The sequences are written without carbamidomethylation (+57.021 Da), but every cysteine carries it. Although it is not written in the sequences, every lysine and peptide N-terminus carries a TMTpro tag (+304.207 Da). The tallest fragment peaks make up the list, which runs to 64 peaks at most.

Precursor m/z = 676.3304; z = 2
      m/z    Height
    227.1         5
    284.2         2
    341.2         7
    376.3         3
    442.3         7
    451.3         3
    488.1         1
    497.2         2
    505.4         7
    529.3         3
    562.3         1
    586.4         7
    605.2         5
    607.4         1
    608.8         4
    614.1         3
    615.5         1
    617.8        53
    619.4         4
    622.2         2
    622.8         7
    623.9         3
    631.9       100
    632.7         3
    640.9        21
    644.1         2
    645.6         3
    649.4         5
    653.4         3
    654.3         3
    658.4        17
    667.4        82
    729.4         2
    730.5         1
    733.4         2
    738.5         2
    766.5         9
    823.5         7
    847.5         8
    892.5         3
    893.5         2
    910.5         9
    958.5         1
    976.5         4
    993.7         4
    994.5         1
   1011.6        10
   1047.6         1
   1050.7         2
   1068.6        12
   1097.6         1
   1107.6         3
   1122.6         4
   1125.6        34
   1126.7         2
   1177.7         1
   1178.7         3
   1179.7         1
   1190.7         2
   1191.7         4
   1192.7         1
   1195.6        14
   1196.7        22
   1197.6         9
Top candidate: AEGGFGSTGGHA (99%)
Modifications: only the fixed ones
Elemental formula: C51[13C]7H87N15[15N]2O20
Mass error: -1.9 ppm
Matched intensity: 61%
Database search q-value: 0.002
From protein: Deoxyuridine 5'-triphosphate nucleotidohydrolase (dut, A0A5P2DPI3)
Taxon: Streptomyces venezuelae
Precursor neutral mass: 1350.646 Da
Termini: one end was not made by the enzyme
Stretches of unproven order: none
Assignments: 227.1 is y2; 284.2 is y3; 341.2 is y4; 376.3 is b1; 442.3 is y5; 505.4 is b2; 529.3 is y6; 586.4 is y7; 619.4 is b4; 631.9 is b11²⁺; 667.4 is p-H2O²⁺; 733.4 is y8; 738.5 is a5; 766.5 is b5; 823.5 is b6; 847.5 is y10; 892.5 is b7-H2O; 910.5 is b7; 958.5 is y11-H2O; 976.5 is y11; 993.7 is b8-H2O; 994.5 is b8-H2O iso1; 1011.6 is b8; 1068.6 is b9; 1107.6 is b10-H2O; 1125.6 is b10; 1126.7 is b10 iso1

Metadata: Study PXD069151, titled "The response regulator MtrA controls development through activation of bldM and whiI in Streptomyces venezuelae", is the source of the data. The sample under study is from Streptomyces venezuelae. Experimental condition: strain: NRRL B-65442; material: mycelium from agar colonies; time: 5 days; mixed channels: wild type and mtrA deletion, each on MYM agar and R2YE agar; genome: NZ_CP018074.1. Digestion of the proteins employed trypsin. Instrument: Orbitrap Eclipse, CID. Fragment m/z values are accurate only to about 0.5.